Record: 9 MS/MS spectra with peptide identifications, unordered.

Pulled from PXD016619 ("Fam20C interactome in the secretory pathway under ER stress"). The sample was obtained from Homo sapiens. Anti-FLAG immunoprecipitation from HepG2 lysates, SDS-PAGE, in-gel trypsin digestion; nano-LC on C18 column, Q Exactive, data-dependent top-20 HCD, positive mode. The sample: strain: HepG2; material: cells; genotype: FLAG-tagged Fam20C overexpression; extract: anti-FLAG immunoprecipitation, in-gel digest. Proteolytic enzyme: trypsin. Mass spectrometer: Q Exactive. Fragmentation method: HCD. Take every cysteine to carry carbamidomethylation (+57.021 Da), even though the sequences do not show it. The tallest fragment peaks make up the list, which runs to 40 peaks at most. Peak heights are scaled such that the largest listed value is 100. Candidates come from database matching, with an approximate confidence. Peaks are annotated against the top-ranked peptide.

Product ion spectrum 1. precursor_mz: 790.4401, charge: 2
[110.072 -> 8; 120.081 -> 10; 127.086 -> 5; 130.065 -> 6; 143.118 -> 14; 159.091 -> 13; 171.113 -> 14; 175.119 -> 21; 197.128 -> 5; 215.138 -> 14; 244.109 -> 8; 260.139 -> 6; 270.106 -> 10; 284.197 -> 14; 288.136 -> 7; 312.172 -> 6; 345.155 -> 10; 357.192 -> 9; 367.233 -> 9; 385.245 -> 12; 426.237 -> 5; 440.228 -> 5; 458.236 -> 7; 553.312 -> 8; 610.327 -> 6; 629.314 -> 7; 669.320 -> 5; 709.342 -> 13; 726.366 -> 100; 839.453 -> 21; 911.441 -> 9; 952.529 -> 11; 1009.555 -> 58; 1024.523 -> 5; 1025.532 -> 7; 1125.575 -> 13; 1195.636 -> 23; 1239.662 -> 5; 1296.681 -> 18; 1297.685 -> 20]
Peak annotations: immonium H (110.072) | a2+ (143.118) | immonium W (159.091) | b2+ (171.113) | y1+ (175.119) | int. IT-H2O (197.128) | int. IT (215.138) | int. WG (244.109) | int. TW-CO (260.139) | b3+ (284.197) | int. TW (288.136) | int. TWG (345.155) | int. WGL (357.192) | b4-H2O+ (367.233) | b4+ (385.245) | int. ITWG (458.236) | b5-H2O+ (553.312) | y5+ (629.314) | y6-NH3+ (709.342) | y6+ (726.366) | y7+ (839.453) | y8+ (952.529) | y9+ (1009.555) | y10+ (1195.636) | y11+ (1296.681) | y11+ isotope (1297.685)
Potential peptides: {"GIITWGLLPGPYHR": "very strong"}
Protein match: Protein misato homolog 1 (MSTO1, Q9BUK6)
Location: 257-270
Stretches of unproven order: G1-I2, G10-H13

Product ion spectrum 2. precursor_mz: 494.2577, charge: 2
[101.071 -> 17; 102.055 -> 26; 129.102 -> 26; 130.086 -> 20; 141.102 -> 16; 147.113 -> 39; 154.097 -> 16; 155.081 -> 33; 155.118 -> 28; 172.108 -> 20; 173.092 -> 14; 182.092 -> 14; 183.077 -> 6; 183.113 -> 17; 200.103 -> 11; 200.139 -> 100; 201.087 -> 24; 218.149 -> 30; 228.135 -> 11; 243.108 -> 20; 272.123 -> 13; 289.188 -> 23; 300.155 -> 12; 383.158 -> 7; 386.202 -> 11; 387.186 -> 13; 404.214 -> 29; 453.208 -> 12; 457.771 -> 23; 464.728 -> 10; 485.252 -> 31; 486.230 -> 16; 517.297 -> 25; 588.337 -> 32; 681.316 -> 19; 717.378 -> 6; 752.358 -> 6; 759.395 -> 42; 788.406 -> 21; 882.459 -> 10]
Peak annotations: a1+ (101.071) | immonium E (102.055) | y1-H2O+ (129.102) | y1-NH3+ (130.086) | y1+ (147.113) | a2+ (172.108) | int. AE-CO (173.092) | b2-H2O+ (182.092) | b2-NH3+ (183.077) | b2+ (200.103) | y2-H2O+ (200.139) | int. AE (201.087) | y2+ (218.149) | int. AAE (272.123) | y3+ (289.188) | int. ALD (300.155) | b4-NH3+ (383.158) | y4-H2O+ (386.202) | y4-NH3+ (387.186) | y4+ (404.214) | b5-H2O+ (453.208) | prec-H2O++ (485.252) | y5+ (517.297) | y6+ (588.337) | b7-H2O+ (681.316) | y7+ (717.378) | b8-H2O+ (752.358) | y8+ (788.406)
Potential peptides: {"QAAEALDAAK": "very strong"}
Protein match: Intestinal-type alkaline phosphatase (ALPI, P09923)
Location: 34-43
Stretches of unproven order: Q1-A2

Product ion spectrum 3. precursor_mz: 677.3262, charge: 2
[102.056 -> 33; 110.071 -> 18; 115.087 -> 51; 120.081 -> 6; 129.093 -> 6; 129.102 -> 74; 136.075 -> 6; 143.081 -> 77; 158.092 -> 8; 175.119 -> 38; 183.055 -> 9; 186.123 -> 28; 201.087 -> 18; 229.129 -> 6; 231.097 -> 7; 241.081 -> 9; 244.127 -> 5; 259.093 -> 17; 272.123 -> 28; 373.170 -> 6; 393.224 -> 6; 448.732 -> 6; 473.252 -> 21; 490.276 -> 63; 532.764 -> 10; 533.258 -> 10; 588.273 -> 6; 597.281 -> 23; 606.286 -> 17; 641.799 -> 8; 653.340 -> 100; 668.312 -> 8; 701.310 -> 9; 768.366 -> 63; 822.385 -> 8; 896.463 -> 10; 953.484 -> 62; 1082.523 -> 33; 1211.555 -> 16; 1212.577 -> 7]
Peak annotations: immonium E (102.056) | a2+ (115.087) | immonium F (120.081) | immonium Y (136.075) | b2+ (143.081) | y1-NH3+ (158.092) | y1+ (175.119) | int. GK (186.123) | int. AE (201.087) | y2-NH3+ (229.129) | int. EE-CO (231.097) | int. EE-H2O (241.081) | a3+ (244.127) | int. EE (259.093) | b3+ (272.123) | y3+ (393.224) | y7++ (448.732) | y4-NH3+ (473.252) | y4+ (490.276) | y9-H2O++ (532.764) | y9-NH3++ (533.258) | y10-H2O++ (597.281) | y10++ (606.286) | y11++ (641.799) | y5+ (653.340) | prec-H2O++ (668.312) | b7+ (701.310) | y6+ (768.366) | y7+ (896.463) | y8+ (953.484) | y9+ (1082.523)
Potential peptides: {"AAEEGKDYPFAR": "very strong"}
Protein match: DNA methyltransferase 1-associated protein 1 (DMAP1, Q9NPF5)
Location: 117-128
Stretches of unproven order: F10-A11

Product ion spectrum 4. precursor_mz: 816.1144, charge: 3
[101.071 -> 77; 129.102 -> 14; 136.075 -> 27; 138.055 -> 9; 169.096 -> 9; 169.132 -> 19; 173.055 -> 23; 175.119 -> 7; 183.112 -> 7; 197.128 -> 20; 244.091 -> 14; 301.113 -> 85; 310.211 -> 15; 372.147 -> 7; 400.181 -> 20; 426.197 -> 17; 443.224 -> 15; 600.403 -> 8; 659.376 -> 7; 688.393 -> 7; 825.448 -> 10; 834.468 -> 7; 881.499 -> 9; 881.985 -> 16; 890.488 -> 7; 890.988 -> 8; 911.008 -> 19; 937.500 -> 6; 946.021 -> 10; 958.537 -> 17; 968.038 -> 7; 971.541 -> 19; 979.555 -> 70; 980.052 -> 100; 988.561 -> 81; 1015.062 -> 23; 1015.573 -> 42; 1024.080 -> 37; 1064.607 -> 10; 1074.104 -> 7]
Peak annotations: immonium Q (101.071) | immonium Y (136.075) | int. AP (169.096) | int. PV-CO (169.132) | b2+ (173.055) | y1+ (175.119) | int. PV (197.128) | int. DQ (244.091) | b3+ (301.113) | int. PVL (310.211) | b4+ (400.181) | y4+ (600.403) | y11++ (688.393) | y13-NH3++ (825.448) | y14-H2O++ (881.499) | y14-NH3++ (881.985) | y16-H2O++ (979.555) | y16-NH3++ (980.052) | y16++ (988.561) | y17-NH3++ (1015.573) | y17++ (1024.080) | y18-H2O++ (1064.607)
Potential peptides: {"GDQVAPVLYQPHLEALDRRLR": "strong"}
Protein match: Extracellular serine/threonine protein kinase FAM20C (FAM20C, Q8IXL6)
Location: 531-551
Stretches of unproven order: G1-D2, P6-Q10, P11-D17, R18-L20

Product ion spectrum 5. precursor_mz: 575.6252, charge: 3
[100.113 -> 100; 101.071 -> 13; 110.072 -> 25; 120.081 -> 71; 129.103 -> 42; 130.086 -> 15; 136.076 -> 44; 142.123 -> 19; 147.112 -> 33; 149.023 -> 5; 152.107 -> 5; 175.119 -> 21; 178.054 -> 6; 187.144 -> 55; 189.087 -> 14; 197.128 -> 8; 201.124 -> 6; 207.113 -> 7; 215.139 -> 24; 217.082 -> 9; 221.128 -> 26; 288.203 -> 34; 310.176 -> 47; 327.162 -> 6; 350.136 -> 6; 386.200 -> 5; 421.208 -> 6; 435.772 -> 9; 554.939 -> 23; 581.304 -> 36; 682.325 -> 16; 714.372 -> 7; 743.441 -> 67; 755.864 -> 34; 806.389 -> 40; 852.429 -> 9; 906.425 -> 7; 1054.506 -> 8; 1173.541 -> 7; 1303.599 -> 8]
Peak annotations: immonium Q (101.071) | immonium F (120.081) | y1-H2O+ (129.103) | y1-NH3+ (130.086) | immonium Y (136.076) | y1+ (147.112) | a2+ (187.144) | b2-H2O+ (197.128) | b2+ (215.139) | y2+ (310.176) | int. FSD (350.136) | y3-H2O+ (421.208) | y9++ (581.304) | y11++ (682.325) | y12++ (755.864) | y13++ (806.389) | y7+ (906.425)
Potential peptides: {"ITFSDVRPNQQEYK": "very strong"}
Protein match: Myopalladin (MYPN, Q86TC9)
Location: 891-904
Stretches of unproven order: S4-D5, V6-R7, P8-E12

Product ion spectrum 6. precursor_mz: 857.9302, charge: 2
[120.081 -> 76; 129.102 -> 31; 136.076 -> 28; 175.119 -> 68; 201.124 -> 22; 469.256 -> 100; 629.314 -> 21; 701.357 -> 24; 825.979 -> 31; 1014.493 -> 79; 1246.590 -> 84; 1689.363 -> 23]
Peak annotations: immonium F (120.081) | y1+ (175.119) | b2+ (201.124) | y3+ (469.256) | y10++ (629.314) | b6+ (701.357) | y8+ (1014.493) | b11+ (1246.590)
Potential peptides: {"SLQESRPFSVDFFR": "strong"}
Protein match: U3 small nucleolar RNA-associated protein 6 homolog (UTP6, Q9NYH9)
Location: 499-512
Stretches of unproven order: S1-L2, Q3-E4, S5-R6, P7-D11

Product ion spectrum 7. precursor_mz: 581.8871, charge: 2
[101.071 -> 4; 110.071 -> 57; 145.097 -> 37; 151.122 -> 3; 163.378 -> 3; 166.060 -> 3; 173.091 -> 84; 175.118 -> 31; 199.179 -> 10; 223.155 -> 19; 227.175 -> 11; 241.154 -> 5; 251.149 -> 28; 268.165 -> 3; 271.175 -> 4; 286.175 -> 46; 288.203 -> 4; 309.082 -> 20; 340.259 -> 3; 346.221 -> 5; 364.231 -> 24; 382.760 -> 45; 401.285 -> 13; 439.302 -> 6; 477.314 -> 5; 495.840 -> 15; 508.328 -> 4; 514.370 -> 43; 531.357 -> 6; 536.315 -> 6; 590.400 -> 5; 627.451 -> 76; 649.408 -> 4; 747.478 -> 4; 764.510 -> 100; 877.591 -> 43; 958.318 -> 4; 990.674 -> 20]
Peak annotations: immonium H (110.071) | a2+ (145.097) | b2+ (173.091) | y1+ (175.118) | int. LL-CO (199.179) | int. LH-CO (223.155) | int. LL (227.175) | int. LH (251.149) | b3-H2O+ (268.165) | y2-NH3+ (271.175) | b3+ (286.175) | y2+ (288.203) | int. LLL (340.259) | int. LLH (364.231) | y6++ (382.760) | y3+ (401.285) | y7++ (439.302) | int. LLHL (477.314) | y8++ (495.840) | y4+ (514.370) | y9++ (531.357) | b5+ (536.315) | y5+ (627.451) | b6+ (649.408) | y6-NH3+ (747.478) | y6+ (764.510) | y7+ (877.591) | y8+ (990.674)
Potential peptides: {"TALLHLLLLR": "very strong"}
Protein match: Inositol 1,4,5-trisphosphate receptor-interacting protein (ITPRIP, Q8IWB1)
Location: 435-444
Stretches of unproven order: none

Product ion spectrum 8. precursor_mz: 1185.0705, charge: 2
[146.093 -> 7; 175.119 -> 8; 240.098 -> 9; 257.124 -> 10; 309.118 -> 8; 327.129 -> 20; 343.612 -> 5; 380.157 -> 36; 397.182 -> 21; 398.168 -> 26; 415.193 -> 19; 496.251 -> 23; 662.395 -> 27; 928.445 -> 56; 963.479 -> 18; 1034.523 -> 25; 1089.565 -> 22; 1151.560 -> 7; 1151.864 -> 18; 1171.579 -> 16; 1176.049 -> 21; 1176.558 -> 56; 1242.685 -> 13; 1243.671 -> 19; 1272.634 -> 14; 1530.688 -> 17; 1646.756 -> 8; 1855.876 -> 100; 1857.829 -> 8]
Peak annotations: y1+ (175.119) | b2-NH3+ (240.098) | b2+ (257.124) | b3-NH3+ (327.129) | b4-H2O+ (397.182) | b4-NH3+ (398.168) | b4+ (415.193) | b5-H2O+ (496.251) | y6+ (662.395) | y17++ (928.445) | y9+ (963.479) | y10+ (1034.523) | y11+ (1171.579) | prec-H2O++ (1176.049) | prec-NH3++ (1176.558) | y12+ (1272.634) | y17+ (1855.876)
Potential peptides: {"QQSAVPLDEETHAGEDVAVFAR": "strong"}
Protein match: Alkaline phosphatase, placental type (ALPP, P05187)
Location: 443-464
Stretches of unproven order: S3-A4, P6-E10, G14-D16, V17-A21

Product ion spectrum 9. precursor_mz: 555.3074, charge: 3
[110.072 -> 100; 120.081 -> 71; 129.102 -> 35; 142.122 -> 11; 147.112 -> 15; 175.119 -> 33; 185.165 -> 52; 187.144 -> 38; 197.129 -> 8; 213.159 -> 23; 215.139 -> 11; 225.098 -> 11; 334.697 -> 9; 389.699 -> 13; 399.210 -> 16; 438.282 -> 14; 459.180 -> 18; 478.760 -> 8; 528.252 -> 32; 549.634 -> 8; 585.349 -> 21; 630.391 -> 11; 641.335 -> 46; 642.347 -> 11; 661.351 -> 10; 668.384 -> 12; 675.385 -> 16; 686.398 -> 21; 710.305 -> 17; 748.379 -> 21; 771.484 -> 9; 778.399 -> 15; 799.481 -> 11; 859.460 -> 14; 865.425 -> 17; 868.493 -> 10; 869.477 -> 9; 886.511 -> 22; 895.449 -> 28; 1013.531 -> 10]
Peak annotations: immonium H (110.072) | immonium F (120.081) | y1+ (175.119) | int. TL-CO (187.144) | int. TL-H2O (197.129) | int. TL (215.139) | int. SH (225.098) | b6-H2O++ (334.697) | y6++ (389.699) | y3+ (399.210) | b4+ (438.282) | y4+ (528.252) | prec-NH3+++ (549.634) | b5+ (585.349) | y5+ (641.335) | b6-H2O+ (668.384) | b6+ (686.398) | a7+ (771.484) | y6+ (778.399) | b7+ (799.481) | y7+ (865.425) | b8+ (886.511)
Potential peptides: {"RLPAFTLSHLESHR": "very strong"}
Protein match: BOS complex subunit NCLN (NCLN, Q969V3)
Location: 379-392
Stretches of unproven order: R1-A4, S12-H13